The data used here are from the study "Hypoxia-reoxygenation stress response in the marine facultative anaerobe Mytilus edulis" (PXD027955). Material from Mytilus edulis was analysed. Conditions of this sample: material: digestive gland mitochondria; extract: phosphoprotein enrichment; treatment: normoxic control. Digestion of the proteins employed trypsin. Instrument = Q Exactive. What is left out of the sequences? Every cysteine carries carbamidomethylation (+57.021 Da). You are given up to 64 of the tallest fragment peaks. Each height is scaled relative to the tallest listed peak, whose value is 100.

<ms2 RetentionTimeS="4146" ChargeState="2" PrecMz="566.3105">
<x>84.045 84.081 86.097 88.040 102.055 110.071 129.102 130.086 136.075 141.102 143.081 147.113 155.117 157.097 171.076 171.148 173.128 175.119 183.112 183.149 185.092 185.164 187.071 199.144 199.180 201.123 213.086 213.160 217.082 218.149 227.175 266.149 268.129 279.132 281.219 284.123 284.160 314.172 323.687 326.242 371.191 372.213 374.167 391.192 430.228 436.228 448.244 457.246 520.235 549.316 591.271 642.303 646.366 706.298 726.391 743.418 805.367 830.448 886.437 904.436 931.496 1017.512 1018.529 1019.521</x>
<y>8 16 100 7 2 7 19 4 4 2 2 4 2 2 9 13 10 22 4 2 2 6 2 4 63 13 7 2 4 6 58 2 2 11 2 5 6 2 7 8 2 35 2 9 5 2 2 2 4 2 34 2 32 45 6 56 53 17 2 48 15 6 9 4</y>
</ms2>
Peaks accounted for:
175.119 y(1) +R
436.228 y(3) +NF
549.316 y(4) +I
646.366 y(5) +P
323.687 y(5)^2
743.418 y(6) +P
372.213 y(6)^2
830.448 y(7) +S
931.496 y(8) +T
1018.529 y(9) +S
201.123 b(2) +LS
726.391 y(6)-NH3
457.246 y(8)-H2O^2
183.112 b(2)-H2O
284.160 b(3)-H2O
371.191 b(4)-H2O
173.128 a(2)
157.097 int SP-CO
185.092 int SP
86.097 immonium L/I
Best candidate: LSTSPPINFR
Confidence: very strong, 99%
Modifications: none; Molecular formula: C51H82N14O15; Intensity explained: 41%; Backbone bonds with an ion: 8 of 9; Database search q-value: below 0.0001
Likely also present: LLVVDAETDR, charge 2, m/z 565.81; its peaks: b(2) 227.175, b(3) 326.242, y(3) 391.192, y(4) 520.235, y(5) 591.271, y(6) 706.298, y(7) 805.367, y(8) 904.436, y(9) 1017.512